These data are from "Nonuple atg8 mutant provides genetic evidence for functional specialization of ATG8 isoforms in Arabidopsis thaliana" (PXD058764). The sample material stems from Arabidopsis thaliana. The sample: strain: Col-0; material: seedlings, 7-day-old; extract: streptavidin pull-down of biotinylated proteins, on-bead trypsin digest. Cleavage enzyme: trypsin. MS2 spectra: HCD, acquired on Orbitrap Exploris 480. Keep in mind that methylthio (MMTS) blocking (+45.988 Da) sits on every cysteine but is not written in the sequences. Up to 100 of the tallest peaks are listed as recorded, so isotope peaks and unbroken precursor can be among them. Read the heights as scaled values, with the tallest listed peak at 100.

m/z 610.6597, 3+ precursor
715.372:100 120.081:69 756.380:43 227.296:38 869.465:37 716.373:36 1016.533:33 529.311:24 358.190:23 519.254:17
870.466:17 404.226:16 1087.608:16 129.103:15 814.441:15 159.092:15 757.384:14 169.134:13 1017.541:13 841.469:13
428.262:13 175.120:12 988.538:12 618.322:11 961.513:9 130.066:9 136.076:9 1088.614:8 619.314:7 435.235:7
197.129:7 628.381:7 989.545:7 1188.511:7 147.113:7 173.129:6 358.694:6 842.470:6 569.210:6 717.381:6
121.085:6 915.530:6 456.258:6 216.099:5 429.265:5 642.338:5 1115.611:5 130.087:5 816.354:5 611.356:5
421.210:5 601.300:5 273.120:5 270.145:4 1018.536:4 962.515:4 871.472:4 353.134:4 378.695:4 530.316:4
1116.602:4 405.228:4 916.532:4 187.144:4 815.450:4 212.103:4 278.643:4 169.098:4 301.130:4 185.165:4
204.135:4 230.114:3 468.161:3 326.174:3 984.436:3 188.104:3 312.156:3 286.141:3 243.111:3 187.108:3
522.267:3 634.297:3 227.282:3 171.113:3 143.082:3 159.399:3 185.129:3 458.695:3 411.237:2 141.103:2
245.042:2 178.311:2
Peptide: REGLWNLFVPVDSAAR, firm, 99%
Theoretical neutral mass: 1828.9584 Da | Mass error: -0.6 ppm | Precursor neutral mass: 1828.957 Da | Residues the ladder does not order: R1-L4, S13-A15
Peaks accounted for: 715.37 (y7), 120.08 (Imm-F), 756.38 (b6), 869.47 (b7), 716.37 (y7 isotope), 1016.53 (b8), 358.19 (y7^2+), 519.25 (y5), 870.47 (b7 isotope), 404.23 (y4), 1087.61 (a9), 814.44 (y8), 159.09 (Imm-W), 757.38 (b6 isotope), 169.13 (int(VP-28)), 1017.54 (b8 isotope), 841.47 (a7), 428.26 (a4), 175.12 (y1), 988.54 (a8), 618.32 (y6), 961.51 (y9), 1088.61 (a9 isotope), 435.24 (b7^2+), 197.13 (int(VP)), 989.55 (a8 isotope), 358.69 (y7^2+ isotope), 842.47 (a7 isotope), 717.38 (y7 2nd isotope), 121.09 (Imm-F isotope), 456.26 (b4), 429.27 (a4 isotope), 642.34 (b5), 1115.61 (b9), 601.30 (y6-17), 1018.54 (b8 2nd isotope), 962.52 (y9 isotope), 871.47 (b7 2nd isotope), 378.70 (b6^2+), 405.23 (y4 isotope), 815.45 (y8 isotope), 212.10 (int(SAA-18)), 301.13 (int(WN)), 230.11 (int(SAA)), 312.16 (int(PVD)), 171.11 (int(GL)), 143.08 (int(AA))